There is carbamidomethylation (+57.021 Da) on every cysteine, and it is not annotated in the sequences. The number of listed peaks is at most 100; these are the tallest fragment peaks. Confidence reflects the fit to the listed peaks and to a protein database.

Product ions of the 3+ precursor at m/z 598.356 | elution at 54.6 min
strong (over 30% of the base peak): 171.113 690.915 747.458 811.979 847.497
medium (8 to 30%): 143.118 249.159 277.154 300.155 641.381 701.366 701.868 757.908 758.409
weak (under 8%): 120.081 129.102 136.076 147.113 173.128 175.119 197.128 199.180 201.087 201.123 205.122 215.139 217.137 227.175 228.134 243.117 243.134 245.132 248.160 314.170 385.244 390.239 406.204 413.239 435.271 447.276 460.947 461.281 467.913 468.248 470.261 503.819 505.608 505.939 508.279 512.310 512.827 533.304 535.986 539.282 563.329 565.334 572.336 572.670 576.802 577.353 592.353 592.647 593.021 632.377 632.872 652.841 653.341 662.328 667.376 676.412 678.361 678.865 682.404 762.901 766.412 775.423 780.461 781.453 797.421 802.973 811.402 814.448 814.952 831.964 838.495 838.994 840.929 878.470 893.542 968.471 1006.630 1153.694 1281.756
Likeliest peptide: VAELVQFLLLKYQTK
Match confidence: high, 99%
Modified residues: none
Monoisotopic mass: 1792.0499 Da
Measured neutral mass: 1792.046 Da
Order taken from the database: Y12-Q13
Explained peaks: Imm-F 120.08, y1-H2O 129.10, Imm-Y 136.08, a2 143.12, y1 147.11, b2 171.11, internal LL-CO 199.18, internal AE 201.09, internal EL-CO 215.14, internal LL 227.18, internal VQ 228.13, internal EL 243.13, y2 248.16, b3 300.16, internal AEL 314.17, a4 385.24, b4 413.24, y7(2+) 447.28, internal ELVQ 470.26, y8(2+) 503.82, b5 512.31, internal LKYQ 533.30, y4 539.28, y14(3+) 565.33, y9(2+) 577.35, parent-H2O(3+) 592.35, y10-H2O(2+) 632.38, y10-NH3(2+) 632.87, y10(2+) 641.38, y5 667.38, y11-NH3(2+) 682.40, y11(2+) 690.92, y12(2+) 747.46, y6 780.46, y13-H2O(2+) 802.97, y13(2+) 811.98, y14-H2O(2+) 838.50, y14-H2O(2+) iso1 838.99, y14(2+) 847.50, y7 893.54, y8 1006.63, y9 1153.69, y10 1281.76

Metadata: The data were collected using HCD fragmentation. Material: synthetic peptides.